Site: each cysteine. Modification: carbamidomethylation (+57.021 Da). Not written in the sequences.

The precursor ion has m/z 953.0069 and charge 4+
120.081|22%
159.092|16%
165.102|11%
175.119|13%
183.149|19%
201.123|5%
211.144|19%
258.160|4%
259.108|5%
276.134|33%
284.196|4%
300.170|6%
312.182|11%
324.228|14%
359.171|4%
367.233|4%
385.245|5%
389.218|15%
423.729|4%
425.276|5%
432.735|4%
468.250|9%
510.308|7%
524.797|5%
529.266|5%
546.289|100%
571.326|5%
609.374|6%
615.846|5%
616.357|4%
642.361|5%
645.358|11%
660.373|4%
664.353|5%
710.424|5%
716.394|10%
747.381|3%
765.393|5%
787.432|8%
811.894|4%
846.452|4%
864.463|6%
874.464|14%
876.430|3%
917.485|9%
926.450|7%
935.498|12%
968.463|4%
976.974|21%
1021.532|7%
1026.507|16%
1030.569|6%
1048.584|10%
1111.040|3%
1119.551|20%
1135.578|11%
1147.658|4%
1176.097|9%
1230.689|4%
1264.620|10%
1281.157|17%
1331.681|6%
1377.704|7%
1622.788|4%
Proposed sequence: FQLFQTVALVTPILWVTTQNMLENFSAAVPHHR (prob. 0.99)
Mods: none
Elemental formula: C177H270N46O46S
Calculated monoisotopic mass: 3807.9923 Da
Mass error: +1.6 ppm
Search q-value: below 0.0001
Precursor neutral mass: 3807.998 Da
Residues the ladder does not order: F1-Q2, F4-T6, P12-I13, T18-Q19, N20-M21, P30-H31
Fragment annotation: y4 546.289, b2 276.134, immonium F 120.081, y17 2+ 976.974, y19 2+ 1119.551, int PI 211.144, int PI-CO 183.149, y22 2+ 1281.157, y18 2+ 1026.507, immonium W 159.092, b3 389.218, int PIL 324.228, y8 874.464, y1 175.119, b8 935.498, y2 312.182, y5 645.358, y10 1135.578, b9 1048.584, y6 716.394, y11 1264.620, y20 2+ 1176.097, b8-H2O 917.485, y7 787.432, int PILW 510.308, y9 1021.532, y16 2+ 926.450, y12 1377.704, b9-H2O 1030.569, int LW 300.170, b7 864.463, int PILWV 609.374, y23 2+ 1331.681, b2-NH3 259.108, b6 765.393, int PILWVT 710.424, int TPIL 425.276, int TV 201.123, y4-NH3 529.266, int TVAL 385.245, y14 2+ 811.894, b7-H2O 846.452, b10 1147.658, int VAL 284.196, b11-H2O 1230.689, y14 1622.788, y17-NH3 2+ 968.463, y19-NH3 2+ 1111.040, b6-H2O 747.381

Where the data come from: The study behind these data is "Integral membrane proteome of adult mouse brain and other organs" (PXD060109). The sample was prepared from Mus musculus. Recorded for this sample: genotype: wild type; material: kidney; extract: integral membrane fraction (carbonate-extracted); time: adult. Cleavage enzyme: trypsin.